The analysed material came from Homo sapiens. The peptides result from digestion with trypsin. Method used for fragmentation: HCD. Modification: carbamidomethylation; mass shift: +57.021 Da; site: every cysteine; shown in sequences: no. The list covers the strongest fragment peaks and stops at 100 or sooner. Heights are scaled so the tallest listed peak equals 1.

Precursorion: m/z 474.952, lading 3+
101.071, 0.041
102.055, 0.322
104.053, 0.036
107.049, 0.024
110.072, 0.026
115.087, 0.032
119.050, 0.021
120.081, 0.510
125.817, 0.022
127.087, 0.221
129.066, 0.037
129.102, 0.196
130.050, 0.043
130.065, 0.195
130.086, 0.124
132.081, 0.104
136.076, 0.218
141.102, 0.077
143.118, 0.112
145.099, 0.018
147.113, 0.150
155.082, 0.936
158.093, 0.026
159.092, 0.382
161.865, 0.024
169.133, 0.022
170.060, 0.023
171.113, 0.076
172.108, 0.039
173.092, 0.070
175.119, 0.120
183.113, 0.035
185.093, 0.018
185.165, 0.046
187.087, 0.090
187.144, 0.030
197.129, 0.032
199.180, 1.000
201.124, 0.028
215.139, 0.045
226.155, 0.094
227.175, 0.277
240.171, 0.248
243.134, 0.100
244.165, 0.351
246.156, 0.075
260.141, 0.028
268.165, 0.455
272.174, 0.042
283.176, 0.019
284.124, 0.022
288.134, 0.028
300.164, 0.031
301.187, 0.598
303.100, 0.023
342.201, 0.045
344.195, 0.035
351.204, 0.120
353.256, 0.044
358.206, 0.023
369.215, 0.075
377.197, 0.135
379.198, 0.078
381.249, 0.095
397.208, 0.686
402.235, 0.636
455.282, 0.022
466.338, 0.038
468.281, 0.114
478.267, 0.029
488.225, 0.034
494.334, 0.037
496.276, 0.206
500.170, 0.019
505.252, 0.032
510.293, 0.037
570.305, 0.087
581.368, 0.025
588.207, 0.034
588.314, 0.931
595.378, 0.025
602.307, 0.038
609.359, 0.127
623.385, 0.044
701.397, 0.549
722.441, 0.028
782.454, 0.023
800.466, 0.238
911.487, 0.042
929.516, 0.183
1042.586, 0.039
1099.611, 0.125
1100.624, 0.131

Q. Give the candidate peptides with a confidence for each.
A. LLPGIEVLWTGPK - 0.99

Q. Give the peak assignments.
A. a2 = 199.180, internal PG = 155.082, y5 = 588.314, internal PGIE = 397.208, y4 = 402.235, y3 = 301.187, y6 = 701.397, internal LPG = 268.165, immonium W = 159.092, y2 = 244.165, immonium E = 102.055, b2 = 227.175, y7 = 800.466, internal PG-CO = 127.087, internal PGIEV = 496.276, y1-H2O = 129.102, y8 = 929.516, y1 = 147.113, y10 M+1 = 1100.624, internal PGIEVL = 609.359, y10 = 1099.611, y1-NH3 = 130.086, y6^2+ = 351.204, internal GI-CO = 143.118, internal IE = 243.134, b4 = 381.249, y2-H2O = 226.155, y5-H2O = 570.305, internal GI = 171.113, internal IEV = 342.201, internal IE-CO = 215.139, a4 = 353.256, y9 = 1042.586, a5 = 466.338, b5 = 494.334, internal WT-CO = 260.141, b7 = 722.441, internal WT = 288.134, y7-H2O = 782.454, y3-H2O = 283.176

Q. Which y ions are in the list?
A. y1, y2, y3, y4, y5, y6, y7, y8, y9 and y10.